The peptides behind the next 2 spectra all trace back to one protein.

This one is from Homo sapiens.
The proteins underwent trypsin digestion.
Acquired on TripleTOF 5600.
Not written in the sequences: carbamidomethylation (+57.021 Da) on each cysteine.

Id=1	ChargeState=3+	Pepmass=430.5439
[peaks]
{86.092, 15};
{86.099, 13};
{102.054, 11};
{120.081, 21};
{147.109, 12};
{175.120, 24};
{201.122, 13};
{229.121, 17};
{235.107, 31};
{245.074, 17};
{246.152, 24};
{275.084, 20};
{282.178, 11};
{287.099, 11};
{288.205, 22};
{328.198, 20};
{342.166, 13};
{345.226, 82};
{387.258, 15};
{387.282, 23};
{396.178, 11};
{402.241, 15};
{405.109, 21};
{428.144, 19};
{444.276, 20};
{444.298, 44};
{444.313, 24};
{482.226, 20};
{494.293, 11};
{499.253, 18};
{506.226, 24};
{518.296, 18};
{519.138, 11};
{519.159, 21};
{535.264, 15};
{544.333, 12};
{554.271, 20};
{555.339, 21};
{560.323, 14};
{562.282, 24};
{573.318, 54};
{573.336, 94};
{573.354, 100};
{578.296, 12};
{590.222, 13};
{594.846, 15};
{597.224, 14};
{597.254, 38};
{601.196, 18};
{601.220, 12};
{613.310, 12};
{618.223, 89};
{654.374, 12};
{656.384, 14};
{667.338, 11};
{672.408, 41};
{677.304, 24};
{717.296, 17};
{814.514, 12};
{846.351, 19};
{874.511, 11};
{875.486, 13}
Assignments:
- 175.120: y1 +R
- 246.152: y2 +A
- 345.226: y3 +V
- 444.298: y4 +V
- 573.336: y5 +E
- 672.408: y6 +V
- 245.074: b2 +DE
- 405.109: b3 +C
- 519.159: b4 +N
- 618.223: b5 +V
- 717.296: b6 +V
- 328.198: y3-NH3
- 601.196: b5-NH3
- 590.222: a5
Best hit: DECNVVEVVAR 0.99

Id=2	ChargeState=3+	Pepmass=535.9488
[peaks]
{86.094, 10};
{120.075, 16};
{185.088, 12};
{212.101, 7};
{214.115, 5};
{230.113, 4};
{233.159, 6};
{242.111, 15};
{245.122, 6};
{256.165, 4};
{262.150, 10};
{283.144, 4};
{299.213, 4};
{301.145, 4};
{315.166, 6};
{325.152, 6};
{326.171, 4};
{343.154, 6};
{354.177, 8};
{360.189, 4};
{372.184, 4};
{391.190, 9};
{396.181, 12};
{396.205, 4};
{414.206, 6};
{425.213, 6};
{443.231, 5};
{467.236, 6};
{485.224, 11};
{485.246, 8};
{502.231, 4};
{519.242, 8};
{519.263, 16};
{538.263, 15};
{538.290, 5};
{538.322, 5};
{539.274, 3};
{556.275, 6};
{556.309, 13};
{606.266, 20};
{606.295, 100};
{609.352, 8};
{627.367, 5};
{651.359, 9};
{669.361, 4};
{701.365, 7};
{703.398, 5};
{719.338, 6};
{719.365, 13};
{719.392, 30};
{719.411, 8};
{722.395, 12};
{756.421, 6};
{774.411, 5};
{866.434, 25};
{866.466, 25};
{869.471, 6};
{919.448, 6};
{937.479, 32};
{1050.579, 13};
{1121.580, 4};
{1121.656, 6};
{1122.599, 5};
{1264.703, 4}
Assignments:
- 262.150: y2 +SR
- 391.190: y3 +E
- 519.242: y4 +Q
- 606.295: y5 +S
- 719.365: y6 +L
- 360.189: y6++
- 866.434: y7 +F
- 937.479: y8 +A
- 1050.579: y9 +L
- 1121.580: y10 +A
- 242.111: b3 +[Acetyl]-AAG
- 414.206: b5 +TA
- 556.275: b7 +AA
- 669.361: b8 +L
- 245.122: y2-NH3
- 502.231: y4-NH3
- 701.365: y6-H2O
- 425.213: y7-NH3++
- 919.448: y8-H2O
- 325.152: b4-H2O
- 396.181: b5-H2O
- 538.263: b7-H2O
- 722.395: b9-H2O
- 214.115: a3
- 212.101: AGT-H2O internal
- 230.113: AGT internal
- 256.165: AAL internal
- 315.166: TAAA internal
- 86.094: immonium L/I
Best hit: [Acetyl]-AAGTAAALAFLSQESR 0.99

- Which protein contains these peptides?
  Nucleoplasmin-3 (NPM3, O75607).

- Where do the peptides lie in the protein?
  AAGTAAALAFLSQESR (2-17), DECNVVEVVAR (77-87).

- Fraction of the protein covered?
  15%, that is 27 of 178 residues.